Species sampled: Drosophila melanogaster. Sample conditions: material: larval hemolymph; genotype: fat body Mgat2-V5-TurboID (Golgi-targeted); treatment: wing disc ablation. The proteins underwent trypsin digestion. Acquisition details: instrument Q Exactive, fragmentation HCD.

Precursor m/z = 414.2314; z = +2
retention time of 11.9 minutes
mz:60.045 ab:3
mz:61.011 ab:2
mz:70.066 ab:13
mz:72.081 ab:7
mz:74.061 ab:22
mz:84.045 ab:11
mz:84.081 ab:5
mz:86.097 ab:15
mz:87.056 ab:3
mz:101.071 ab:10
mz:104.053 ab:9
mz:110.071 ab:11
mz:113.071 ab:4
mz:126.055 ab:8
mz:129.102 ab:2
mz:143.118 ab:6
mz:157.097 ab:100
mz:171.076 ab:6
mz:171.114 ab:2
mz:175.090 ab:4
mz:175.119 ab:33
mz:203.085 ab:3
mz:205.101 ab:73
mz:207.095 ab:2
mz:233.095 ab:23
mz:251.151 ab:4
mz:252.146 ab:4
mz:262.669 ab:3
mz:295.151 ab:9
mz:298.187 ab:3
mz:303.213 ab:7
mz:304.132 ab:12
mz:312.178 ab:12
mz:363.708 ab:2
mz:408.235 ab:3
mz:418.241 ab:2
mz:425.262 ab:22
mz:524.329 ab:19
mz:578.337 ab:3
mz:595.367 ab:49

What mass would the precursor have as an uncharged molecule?
826.448 Da, from (m/z − 1.00728) × 2.

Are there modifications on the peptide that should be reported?
No, there is none to report.

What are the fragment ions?
a2: 205.101
y5: 595.367
y1: 175.119
b2: 233.095
y3: 425.262
a1: 74.061
y4: 524.329
imm L/I: 86.097
b3: 304.132
y2: 312.178
imm H: 110.071
imm M: 104.053
y2-NH3: 295.151
imm V: 72.081
internal AV-CO: 143.118
internal IH: 251.151
internal MA-CO: 175.090
y5++: 298.187
y3-NH3: 408.235
internal MA: 203.085
y4++: 262.669
y5-NH3: 578.337
internal AV: 171.114
y6++: 363.708

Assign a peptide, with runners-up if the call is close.
TMAVIHR, probability 99%

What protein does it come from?
Larval serum protein 1 beta chain (Lsp1beta, P11996), residues 143 to 149.

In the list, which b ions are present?
b2 and b3.

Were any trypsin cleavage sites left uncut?
Missed cleavages: none.